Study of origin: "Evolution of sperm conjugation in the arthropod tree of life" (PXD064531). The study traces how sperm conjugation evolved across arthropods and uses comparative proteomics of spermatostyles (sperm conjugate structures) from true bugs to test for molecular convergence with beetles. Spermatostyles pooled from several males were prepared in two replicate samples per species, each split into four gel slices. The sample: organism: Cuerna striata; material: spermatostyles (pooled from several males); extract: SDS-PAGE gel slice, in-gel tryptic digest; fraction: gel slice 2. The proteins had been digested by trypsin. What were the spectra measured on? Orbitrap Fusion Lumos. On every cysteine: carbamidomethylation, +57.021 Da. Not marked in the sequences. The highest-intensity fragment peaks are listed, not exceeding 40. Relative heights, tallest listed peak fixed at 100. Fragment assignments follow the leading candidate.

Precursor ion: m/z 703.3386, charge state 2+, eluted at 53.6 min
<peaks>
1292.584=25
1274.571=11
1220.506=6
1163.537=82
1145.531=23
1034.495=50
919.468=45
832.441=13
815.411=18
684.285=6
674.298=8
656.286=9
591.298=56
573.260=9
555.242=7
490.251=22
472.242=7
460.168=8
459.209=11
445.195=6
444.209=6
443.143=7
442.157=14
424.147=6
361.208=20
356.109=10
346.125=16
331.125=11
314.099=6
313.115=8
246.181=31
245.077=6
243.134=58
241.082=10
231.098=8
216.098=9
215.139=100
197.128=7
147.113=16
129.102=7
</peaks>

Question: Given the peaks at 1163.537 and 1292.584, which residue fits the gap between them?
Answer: The residue matching the gap of 129.047 is glutamate (E), residue mass 129.043.

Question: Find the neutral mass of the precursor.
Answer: It comes to 1404.663 Da, via (m/z − 1.00728) × 2.

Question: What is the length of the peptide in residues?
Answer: 12 residues in total.

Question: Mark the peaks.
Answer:
- y1, 147.113
- y2, 246.181
- y3, 361.208
- y4, 490.251
- y5, 591.298
- y7, 832.441
- y8, 919.468
- y9, 1034.495
- y10, 1163.537
- y11, 1292.584
- b2, 243.134
- y1-H2O, 129.102
- y4-H2O, 472.242
- y7-NH3, 815.411
- y10-H2O, 1145.531
- y11-H2O, 1274.571
- b6-H2O, 684.285
- a2, 215.139
- int SQ, 216.098
- int TE, 231.098
- int ED, 245.077
- int DSQ-H2O, 313.115
- int DSQ, 331.125
- int TED, 346.125
- int DSQL, 444.209
- int TEDV, 445.195
- int LTED, 459.209
- int EDSQ, 460.168

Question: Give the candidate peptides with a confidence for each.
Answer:
  LEEDSQLTEDVK 0.99